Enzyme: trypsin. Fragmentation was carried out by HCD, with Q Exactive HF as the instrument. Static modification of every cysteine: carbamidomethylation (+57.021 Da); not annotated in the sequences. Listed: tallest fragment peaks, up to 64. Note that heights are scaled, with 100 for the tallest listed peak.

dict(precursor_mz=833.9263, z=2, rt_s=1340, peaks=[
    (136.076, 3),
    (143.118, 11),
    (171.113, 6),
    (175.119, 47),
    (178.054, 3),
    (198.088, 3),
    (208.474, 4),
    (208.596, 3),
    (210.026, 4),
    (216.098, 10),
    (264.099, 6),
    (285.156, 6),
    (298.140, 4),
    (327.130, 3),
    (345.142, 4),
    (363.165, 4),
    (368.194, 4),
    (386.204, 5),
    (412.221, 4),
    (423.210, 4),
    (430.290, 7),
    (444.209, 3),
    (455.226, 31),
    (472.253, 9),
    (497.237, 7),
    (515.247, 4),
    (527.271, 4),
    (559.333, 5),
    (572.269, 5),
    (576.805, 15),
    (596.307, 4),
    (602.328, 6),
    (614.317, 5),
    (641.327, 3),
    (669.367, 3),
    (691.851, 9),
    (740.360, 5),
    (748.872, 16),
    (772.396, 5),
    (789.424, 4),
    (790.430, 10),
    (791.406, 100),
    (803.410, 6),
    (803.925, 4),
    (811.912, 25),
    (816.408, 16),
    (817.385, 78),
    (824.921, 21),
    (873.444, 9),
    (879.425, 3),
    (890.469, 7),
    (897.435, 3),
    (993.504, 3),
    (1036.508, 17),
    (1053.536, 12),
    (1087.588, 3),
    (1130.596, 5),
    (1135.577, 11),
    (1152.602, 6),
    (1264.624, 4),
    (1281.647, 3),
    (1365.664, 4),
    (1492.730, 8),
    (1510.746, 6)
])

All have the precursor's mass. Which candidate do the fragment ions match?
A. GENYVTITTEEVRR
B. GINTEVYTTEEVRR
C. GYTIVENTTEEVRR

B
b and y ion matches: 7 for A, 19 for B and 6 for C.

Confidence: confident, 99%
Assigned peaks:
* 175.12 = y1+
* 430.29 = y3+
* 559.33 = y4+
* 789.42 = y6+
* 890.47 = y7+
* 1053.54 = y8+
* 527.27 = y8++
* 1152.60 = y9+
* 576.81 = y9++
* 1281.65 = y10+
* 641.33 = y10++
* 691.85 = y11++
* 748.87 = y12++
* 171.11 = b2+
* 285.16 = b3+
* 386.20 = b4+
* 515.25 = b5+
* 614.32 = b6+
* 1492.73 = b13+
* 772.40 = y6-NH3+
* 873.44 = y7-NH3+
* 1036.51 = y8-NH3+
* 1135.58 = y9-NH3+
* 1264.62 = y10-NH3+
* 1365.66 = y11-NH3+
* 740.36 = y12-NH3++
* 368.19 = b4-H2O+
* 497.24 = b5-H2O+
* 596.31 = b6-H2O+
* 143.12 = a2+
* 824.92 = parent-H2O++
* 198.09 = internal-NT-H2O
* 216.10 = internal-NT
* 327.13 = internal-NTE-H2O
* 345.14 = internal-NTE
* 444.21 = internal-NTEV
* 136.08 = imm Y